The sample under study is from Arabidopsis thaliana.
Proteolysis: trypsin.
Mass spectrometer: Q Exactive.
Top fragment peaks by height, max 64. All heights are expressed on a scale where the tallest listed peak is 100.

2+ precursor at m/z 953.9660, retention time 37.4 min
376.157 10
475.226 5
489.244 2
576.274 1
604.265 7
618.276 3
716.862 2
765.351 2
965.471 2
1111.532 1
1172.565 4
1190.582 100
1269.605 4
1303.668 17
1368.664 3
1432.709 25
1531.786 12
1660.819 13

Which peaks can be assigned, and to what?
y10 1190.58
y12 1432.71
y11 1303.67
y14 1660.82
y13 1531.79
b3 376.16
b5 604.27
b4 475.23
y10-H2O 1172.57
y5 618.28
y4 489.24
y6 765.35
y12^2 716.86
y8 965.47
a5 576.27

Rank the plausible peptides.
M(ox)VEVEIPQSLFEEQGR
Est. probability: 99%
Next best: none

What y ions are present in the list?
y4, y5, y6, y8, y10, y11, y12, y13 and y14.

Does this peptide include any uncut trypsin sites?
Zero missed sites.

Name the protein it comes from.
Trigger factor-like protein TIG, Chloroplastic (TIG, Q8S9L5), residues 414 to 429.

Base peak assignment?
m/z 1190.582 is y10: the last 10 residues (PQSLFEEQGR), charge 1+.